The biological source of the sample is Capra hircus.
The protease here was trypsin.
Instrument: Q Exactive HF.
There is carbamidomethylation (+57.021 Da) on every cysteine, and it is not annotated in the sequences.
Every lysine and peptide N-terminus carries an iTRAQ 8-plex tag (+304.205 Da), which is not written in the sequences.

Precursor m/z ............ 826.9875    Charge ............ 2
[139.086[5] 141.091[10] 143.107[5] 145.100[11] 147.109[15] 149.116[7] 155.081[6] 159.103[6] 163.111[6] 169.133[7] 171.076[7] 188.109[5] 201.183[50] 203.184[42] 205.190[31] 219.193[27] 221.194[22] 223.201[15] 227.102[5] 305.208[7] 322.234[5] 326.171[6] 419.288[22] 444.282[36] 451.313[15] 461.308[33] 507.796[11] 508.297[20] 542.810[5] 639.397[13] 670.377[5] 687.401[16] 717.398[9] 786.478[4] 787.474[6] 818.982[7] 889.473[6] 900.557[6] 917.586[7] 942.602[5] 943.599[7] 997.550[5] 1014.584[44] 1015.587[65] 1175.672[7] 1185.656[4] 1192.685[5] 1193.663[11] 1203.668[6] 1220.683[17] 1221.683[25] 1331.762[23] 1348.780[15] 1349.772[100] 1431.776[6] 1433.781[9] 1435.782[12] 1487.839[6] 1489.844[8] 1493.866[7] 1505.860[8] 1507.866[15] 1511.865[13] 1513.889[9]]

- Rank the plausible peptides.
  RPEVLDSTK (0.95)

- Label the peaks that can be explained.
  451.313	y1
461.308	b1
507.796	b6++
542.810	b7-NH3++
639.397	y3
670.377	b3-NH3
687.401	b3
786.478	b4
997.550	b6-NH3
1014.584	b6
1185.656	b8-NH3
1192.685	y8

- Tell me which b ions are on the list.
  b1, b3, b4 and b6.

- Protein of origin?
  Ubiquinol-cytochrome c reductase, Rieske iron-sulfur polypeptide 1 (LOC102172289, A0A8C2XZW6), residues 124 to 132; it is shared, with other genes numbering 1.